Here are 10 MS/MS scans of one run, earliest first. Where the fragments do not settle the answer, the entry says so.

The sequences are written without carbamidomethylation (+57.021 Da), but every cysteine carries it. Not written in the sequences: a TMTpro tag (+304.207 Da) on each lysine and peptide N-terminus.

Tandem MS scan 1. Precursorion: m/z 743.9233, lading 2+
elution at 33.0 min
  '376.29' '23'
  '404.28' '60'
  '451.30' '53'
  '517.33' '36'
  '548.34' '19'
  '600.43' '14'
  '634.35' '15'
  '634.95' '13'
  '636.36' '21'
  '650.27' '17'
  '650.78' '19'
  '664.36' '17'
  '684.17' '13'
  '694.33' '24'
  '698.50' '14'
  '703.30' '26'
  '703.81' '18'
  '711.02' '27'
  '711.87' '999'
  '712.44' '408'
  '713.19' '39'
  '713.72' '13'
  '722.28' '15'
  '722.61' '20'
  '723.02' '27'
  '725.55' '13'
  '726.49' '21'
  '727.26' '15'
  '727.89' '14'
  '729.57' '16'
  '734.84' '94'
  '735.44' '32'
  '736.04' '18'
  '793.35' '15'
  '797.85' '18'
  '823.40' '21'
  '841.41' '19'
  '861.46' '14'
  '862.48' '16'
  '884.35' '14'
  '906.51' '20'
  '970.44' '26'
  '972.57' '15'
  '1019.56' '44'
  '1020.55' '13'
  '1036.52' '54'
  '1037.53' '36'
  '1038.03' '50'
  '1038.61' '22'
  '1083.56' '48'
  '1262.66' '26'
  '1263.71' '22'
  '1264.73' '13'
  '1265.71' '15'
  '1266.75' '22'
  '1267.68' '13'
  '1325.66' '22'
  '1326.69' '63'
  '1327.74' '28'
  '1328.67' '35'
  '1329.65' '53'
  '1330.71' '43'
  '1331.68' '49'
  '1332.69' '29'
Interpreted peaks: a1 = 376.29, b1 = 404.28, y1 = 451.30, b2 = 517.33, a3 = 636.36, y3 = 694.33, precursor-H2O++ = 734.84, y4 = 823.40, y5 = 970.44, b6-NH3 = 1019.56, b6-NH3 isotope = 1020.55, b6 = 1036.52, b6 isotope = 1037.53, y6 = 1083.56
Proposed sequence: VLM[Oxidation]ENEK, 0.90
Theoretical neutral mass: 1485.8358 Da

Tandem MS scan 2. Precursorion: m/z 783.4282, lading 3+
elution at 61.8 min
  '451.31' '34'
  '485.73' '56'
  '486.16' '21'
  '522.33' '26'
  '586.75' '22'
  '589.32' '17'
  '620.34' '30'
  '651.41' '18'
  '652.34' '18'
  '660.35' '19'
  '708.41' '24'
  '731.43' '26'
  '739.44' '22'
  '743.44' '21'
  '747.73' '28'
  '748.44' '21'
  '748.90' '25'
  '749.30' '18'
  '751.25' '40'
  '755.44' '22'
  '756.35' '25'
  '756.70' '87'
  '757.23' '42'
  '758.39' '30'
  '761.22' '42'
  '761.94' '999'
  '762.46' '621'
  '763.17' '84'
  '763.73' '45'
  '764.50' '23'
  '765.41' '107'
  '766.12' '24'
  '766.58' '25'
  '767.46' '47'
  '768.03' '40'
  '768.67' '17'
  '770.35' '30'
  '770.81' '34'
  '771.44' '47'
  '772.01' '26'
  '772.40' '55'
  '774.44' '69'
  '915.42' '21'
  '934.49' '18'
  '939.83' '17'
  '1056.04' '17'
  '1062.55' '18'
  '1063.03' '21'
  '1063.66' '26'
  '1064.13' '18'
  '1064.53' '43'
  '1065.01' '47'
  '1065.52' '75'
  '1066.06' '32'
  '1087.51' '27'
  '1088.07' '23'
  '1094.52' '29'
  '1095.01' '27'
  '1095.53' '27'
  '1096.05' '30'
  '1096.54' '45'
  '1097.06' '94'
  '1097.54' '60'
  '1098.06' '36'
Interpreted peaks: no assignments
Proposed sequence: LM[Oxidation]QQLLESDKYAER, 0.90
Theoretical neutral mass: 2347.2703 Da

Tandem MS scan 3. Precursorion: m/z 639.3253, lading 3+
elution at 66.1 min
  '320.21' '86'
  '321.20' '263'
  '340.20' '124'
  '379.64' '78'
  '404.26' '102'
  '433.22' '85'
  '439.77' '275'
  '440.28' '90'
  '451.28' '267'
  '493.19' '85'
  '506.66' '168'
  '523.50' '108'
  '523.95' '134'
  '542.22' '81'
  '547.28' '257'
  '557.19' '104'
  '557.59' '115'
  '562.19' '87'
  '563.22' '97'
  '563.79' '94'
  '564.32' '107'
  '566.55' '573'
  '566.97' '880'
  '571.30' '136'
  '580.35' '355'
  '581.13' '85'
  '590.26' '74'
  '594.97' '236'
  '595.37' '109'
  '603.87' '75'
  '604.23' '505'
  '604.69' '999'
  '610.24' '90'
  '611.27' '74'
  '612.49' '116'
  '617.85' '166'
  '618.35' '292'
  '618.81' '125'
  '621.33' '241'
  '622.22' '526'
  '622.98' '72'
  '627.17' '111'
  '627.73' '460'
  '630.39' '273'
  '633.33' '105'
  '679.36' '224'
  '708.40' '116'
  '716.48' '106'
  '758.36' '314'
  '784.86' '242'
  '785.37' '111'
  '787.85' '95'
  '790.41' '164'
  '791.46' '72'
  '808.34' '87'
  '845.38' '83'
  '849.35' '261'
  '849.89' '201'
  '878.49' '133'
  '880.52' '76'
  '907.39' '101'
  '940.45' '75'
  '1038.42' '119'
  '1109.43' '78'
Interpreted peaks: y6++ or b3++ = 340.20, b1 = 433.22, y5 = 542.22, b2-NH3 = 563.22, b12+++ = 566.97, b2 = 580.35, b13+++ = 604.69, y6 or b3 = 679.36, b10++ = 716.48, b11++ = 784.86, b4-NH3 or y7-H2O = 790.41, y7 = 808.34, b12++ = 849.35, b5 = 878.49, y8 = 907.39, y9 = 1038.42, y10 = 1109.43
Proposed sequence: QFVQAMVEHGHELS, 0.99
Theoretical neutral mass: 1914.9583 Da

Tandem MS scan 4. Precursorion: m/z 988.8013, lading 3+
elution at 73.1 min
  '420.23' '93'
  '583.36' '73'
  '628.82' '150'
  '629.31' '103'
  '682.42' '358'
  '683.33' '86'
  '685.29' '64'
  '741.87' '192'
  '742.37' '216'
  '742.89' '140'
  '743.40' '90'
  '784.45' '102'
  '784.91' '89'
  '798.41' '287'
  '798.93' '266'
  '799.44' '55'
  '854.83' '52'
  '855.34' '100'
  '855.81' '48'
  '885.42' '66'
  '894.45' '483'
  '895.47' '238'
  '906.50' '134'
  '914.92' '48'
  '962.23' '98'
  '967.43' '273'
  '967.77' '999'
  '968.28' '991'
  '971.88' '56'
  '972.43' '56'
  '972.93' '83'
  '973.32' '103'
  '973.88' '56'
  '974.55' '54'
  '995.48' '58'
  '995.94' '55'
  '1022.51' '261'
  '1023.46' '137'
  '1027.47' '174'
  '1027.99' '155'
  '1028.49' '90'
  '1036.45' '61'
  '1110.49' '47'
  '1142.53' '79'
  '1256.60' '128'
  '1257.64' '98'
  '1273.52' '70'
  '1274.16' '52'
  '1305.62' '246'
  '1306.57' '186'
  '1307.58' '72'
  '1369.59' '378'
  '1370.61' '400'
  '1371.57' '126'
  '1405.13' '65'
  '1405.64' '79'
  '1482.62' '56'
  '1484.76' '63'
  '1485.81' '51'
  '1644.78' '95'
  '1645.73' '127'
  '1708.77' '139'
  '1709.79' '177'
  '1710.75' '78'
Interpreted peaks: b1 = 420.23, b2 = 583.36, b8++ = 628.82, b3 = 682.42, b3 isotope = 683.33, y11++ = 685.29, y12++ or b10++ = 741.87, b11++ = 798.41, y14++ = 855.34, b5 = 894.45, b5 isotope = 895.47, y16++ = 971.88, b6 = 1022.51, b6 isotope = 1023.46, y17-NH3++ or y17-H2O++ = 1027.47, y17++ = 1036.45, b8 = 1256.60, b8 isotope = 1257.64, y11 = 1369.59, y11 isotope = 1370.61, y14 = 1708.77, y14 isotope = 1709.79
Proposed sequence: DYVPDQPHPEIPYQCPM[Oxidation]TFGPR, 0.90
Theoretical neutral mass: 2963.3907 Da

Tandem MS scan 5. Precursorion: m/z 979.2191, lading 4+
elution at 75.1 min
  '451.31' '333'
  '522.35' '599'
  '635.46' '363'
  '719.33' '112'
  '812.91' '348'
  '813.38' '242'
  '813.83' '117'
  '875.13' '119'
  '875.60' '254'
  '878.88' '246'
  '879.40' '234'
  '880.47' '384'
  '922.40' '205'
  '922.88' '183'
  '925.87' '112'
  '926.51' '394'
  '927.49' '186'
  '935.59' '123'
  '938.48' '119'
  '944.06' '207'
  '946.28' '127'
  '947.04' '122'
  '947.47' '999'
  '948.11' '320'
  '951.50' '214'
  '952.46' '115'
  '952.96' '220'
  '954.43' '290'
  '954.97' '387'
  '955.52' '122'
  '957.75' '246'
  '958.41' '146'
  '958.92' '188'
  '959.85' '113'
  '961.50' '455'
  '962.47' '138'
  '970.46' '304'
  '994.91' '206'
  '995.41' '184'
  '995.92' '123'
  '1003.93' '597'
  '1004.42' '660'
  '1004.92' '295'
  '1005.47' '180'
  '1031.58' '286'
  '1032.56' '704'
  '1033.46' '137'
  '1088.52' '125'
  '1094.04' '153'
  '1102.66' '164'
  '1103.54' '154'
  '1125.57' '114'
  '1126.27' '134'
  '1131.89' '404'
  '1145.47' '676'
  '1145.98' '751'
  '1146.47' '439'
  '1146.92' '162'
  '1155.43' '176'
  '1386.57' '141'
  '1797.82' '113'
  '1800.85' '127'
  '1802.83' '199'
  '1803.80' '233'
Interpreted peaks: y1 = 451.31, y2 = 522.35, y3 = 635.46, b5 = 719.33, y12++ = 812.91, b16++ = 878.88, b17++ = 922.40, y14++ = 925.87, y23+++ = 938.48, y15++ = 954.43, b18++ = 1003.93, b9 = 1031.58, b19++ = 1032.56, b10 = 1102.66, b21++ = 1145.98
Proposed sequence: ANDGGLAAGAPAM[Oxidation]HMASYGPEPCTDNSDSLIAK, 0.45 / ANDGGLAAGAPAMHM[Oxidation]ASYGPEPCTDNSDSLIAK, 0.45

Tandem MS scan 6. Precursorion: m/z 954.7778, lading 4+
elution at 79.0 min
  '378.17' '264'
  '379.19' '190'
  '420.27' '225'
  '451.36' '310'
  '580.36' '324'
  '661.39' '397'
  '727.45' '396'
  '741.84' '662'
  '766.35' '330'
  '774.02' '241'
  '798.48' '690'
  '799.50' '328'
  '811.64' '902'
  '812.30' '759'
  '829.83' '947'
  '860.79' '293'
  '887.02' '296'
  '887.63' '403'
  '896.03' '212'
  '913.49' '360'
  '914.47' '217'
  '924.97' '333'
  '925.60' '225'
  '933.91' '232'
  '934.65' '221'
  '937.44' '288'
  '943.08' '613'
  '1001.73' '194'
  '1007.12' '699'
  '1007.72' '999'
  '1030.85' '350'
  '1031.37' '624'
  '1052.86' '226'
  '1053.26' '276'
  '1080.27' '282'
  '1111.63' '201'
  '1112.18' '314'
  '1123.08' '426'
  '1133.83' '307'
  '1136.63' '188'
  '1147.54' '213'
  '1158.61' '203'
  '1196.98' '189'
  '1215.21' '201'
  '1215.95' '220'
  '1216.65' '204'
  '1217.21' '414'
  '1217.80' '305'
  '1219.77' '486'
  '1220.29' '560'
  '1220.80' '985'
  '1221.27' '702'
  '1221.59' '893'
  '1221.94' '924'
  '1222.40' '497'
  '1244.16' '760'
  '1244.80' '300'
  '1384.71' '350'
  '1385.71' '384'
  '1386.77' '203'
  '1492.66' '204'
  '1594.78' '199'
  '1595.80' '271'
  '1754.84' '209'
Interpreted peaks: b1 = 420.27, y1 = 451.36, y2 = 580.36, b3 = 661.39, y3 = 727.45, b11+++ = 741.84, b8++ or b12+++ = 774.02, y4 = 798.48, y4 isotope = 799.50, b13+++ = 811.64, y5 = 913.49, y5 isotope = 914.47, b16+++ = 924.97, b18+++ = 1007.12, b19+++ = 1030.85, y19+++ = 1052.86, b11++ = 1111.63, y7 = 1158.61, b13++ = 1217.21, y9 = 1384.71, y11 = 1594.78
Proposed sequence: DLQPVKQENEKPLPENMDAFEK, 0.99
Theoretical neutral mass: 3815.0922 Da

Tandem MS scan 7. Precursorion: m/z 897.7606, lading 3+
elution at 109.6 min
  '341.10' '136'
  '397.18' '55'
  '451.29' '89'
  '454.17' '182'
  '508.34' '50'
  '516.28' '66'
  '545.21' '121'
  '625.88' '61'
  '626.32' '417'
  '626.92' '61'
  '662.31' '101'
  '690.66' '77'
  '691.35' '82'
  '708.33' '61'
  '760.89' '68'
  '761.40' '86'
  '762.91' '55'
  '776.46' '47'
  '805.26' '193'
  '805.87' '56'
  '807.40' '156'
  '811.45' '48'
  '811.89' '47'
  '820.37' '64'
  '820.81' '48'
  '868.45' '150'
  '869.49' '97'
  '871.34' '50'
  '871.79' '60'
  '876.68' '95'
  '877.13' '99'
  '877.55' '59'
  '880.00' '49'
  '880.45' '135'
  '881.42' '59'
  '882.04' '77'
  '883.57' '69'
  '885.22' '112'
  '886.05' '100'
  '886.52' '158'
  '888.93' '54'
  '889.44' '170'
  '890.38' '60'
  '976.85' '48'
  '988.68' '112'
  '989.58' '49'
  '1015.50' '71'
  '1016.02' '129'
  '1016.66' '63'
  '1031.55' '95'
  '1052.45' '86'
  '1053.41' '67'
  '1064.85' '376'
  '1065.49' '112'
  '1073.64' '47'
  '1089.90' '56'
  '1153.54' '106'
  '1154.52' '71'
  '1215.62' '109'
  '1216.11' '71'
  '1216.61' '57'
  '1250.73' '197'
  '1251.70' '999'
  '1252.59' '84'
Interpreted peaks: y5 = 662.31, b11-H2O++ = 760.89, b12-H2O++ = 811.45, b12++ = 820.37, b5 = 868.45, b5 isotope = 869.49, y7-H2O = 871.34, y7 = 889.44, y7 isotope = 890.38, b15++ = 1015.50, b6 = 1031.55, y8 = 1052.45, y8 isotope = 1053.41, y9 = 1153.54, y9 isotope = 1154.52
Proposed sequence: YSSLIYFDSSATYNLDEENR, 0.90
Theoretical neutral mass: 2690.2672 Da

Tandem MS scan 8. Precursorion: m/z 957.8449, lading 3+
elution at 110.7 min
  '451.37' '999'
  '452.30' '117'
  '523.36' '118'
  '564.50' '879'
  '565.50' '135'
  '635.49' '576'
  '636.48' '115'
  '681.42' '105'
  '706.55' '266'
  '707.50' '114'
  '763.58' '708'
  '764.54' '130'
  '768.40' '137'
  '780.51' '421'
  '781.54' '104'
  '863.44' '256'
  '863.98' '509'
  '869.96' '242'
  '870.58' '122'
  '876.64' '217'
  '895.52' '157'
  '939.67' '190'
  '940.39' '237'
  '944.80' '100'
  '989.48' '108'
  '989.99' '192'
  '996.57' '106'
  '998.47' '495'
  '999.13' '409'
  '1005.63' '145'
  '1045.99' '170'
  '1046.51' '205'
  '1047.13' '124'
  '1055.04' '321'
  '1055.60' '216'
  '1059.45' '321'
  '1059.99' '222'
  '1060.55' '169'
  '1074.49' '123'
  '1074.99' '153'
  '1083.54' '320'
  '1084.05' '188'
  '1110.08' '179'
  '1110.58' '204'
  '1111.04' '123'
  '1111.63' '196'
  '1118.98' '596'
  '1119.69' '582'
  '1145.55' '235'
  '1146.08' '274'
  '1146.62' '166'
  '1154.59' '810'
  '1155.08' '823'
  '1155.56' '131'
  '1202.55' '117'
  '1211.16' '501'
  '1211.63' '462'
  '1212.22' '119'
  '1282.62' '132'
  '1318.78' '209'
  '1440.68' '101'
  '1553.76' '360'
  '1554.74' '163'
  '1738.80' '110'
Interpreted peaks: y1 = 451.37, y1 isotope = 452.30, b2 = 523.36, y2 = 564.50, y2 isotope = 565.50, y3 = 635.49, y3 isotope = 636.48, b4 = 681.42, y4 = 706.55, y4 isotope = 707.50, y5 = 763.58, y5 isotope = 764.54, b13-H2O++ = 768.40, b5 = 780.51, b5 isotope = 781.54, b15++ = 869.96, y6 = 876.64, b6 = 895.52, b17-H2O++ or y17++ = 989.48, b7 = 996.57, b17++ = 998.47, y7 = 1005.63, b18++ = 1055.04, b19++ = 1083.54, b20-H2O++ = 1110.08, b20++ = 1118.98, b21++ = 1154.59, b22++ = 1211.16, b10 = 1282.62, y10 = 1318.78, b12 = 1440.68, b13 = 1553.76, b13 isotope = 1554.74, b15 = 1738.80
Proposed sequence: AFSAVDTDGNGTINAQELGAALK, 0.99
Theoretical neutral mass: 2870.5271 Da

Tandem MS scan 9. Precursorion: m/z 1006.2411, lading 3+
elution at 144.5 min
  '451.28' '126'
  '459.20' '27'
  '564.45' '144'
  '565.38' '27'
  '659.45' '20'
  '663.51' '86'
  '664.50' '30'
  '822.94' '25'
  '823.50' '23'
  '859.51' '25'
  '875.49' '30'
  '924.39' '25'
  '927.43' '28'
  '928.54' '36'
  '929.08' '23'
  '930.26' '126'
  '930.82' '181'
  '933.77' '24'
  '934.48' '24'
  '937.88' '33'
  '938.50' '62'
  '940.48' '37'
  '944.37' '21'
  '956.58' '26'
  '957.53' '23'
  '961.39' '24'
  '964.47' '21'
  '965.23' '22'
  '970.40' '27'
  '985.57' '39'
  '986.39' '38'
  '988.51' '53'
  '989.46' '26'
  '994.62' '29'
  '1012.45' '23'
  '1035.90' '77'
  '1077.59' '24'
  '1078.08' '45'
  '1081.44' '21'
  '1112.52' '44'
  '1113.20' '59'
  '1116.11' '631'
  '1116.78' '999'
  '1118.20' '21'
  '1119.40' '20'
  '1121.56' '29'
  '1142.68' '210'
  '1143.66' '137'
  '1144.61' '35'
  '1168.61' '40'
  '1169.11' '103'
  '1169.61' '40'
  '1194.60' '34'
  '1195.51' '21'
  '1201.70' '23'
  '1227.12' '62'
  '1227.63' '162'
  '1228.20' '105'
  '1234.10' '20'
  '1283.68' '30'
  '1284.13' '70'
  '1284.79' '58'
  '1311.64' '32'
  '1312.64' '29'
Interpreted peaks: y1 = 451.28, y2 = 564.45, y2 isotope = 565.38, b3 = 659.45, y3 = 663.51, y3 isotope = 664.50, y15++ = 994.62, y17++ = 1116.11, b7 = 1142.68, b7 isotope = 1143.66, b18-H2O++ or b18-NH3++ = 1169.11, b19++ = 1227.63
Proposed sequence: LLQQQNLPQTGEQELESLVLK, 0.90
Theoretical neutral mass: 3015.7101 Da

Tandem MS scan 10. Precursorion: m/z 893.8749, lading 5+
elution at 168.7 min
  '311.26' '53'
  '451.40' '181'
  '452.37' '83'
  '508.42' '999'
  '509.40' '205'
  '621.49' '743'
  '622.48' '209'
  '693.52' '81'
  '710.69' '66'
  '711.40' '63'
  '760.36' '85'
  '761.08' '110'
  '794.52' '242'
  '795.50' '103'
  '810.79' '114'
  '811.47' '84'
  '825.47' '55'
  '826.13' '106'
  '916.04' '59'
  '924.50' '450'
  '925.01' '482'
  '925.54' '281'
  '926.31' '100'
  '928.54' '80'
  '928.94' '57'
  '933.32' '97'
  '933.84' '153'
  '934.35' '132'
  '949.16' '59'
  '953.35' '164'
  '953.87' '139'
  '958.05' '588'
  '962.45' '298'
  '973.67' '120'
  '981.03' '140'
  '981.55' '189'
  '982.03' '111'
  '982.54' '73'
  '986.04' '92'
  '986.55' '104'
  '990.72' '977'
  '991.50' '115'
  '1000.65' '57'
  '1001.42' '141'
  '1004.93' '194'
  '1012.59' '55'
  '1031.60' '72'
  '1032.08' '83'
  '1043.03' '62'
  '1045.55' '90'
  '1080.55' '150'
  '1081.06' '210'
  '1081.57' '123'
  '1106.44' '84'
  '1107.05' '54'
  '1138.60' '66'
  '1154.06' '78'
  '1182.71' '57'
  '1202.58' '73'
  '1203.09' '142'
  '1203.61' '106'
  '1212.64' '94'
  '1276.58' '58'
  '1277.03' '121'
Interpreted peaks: y3++ = 311.26, y1 = 451.40, y2 = 508.42, y2 isotope = 509.40, y3 = 621.49, y3 isotope = 622.48, b3 = 693.52, b4 = 794.52, b4 isotope = 795.50, y13++ = 825.47, b14++ = 924.50, y17++ = 1031.60, y19++ = 1154.06, b19++ = 1203.09
Proposed sequence: M[Oxidation]IQTPDADLDVTNIIQADEPTTLTTNALDLNSVLGK, 0.90
Theoretical neutral mass: 4464.3442 Da

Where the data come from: Organism(s): Homo sapiens. Chemical proteomic (activity-based protein profiling) study of bicyclopyrrolidine acrylamide stereoprobes to find proteins they engage stereoselectively in human cancer cells, leading to a TRMT112 ligand that acts only in the METTL5 complex. These runs are fractions of one TMT multiplex from protein-directed ABPP in Ramos cells pretreated with non-alkyne competitors or DMSO and then with stereomatched alkyne probes. Recorded for this sample: strain: Ramos; material: cells; extract: streptavidin enrichment of probe-labelled proteins (protein-directed ABPP); method: TMT multiplex, MS3, Orbitrap; multiplexed conditions: DMSO or competitors FWG-1A, FWG-1B, FWG-2A, FWG-2B (50 µM, 3 h) followed by alkyne probes FWG-3A, FWG-3B, FWG-4A, FWG-4B (10 µM, 1 h); fraction: 07. enzyme=trypsin. Fragmentation was done with CID. Fragment masses are of low resolution, good to about 0.5 m/z.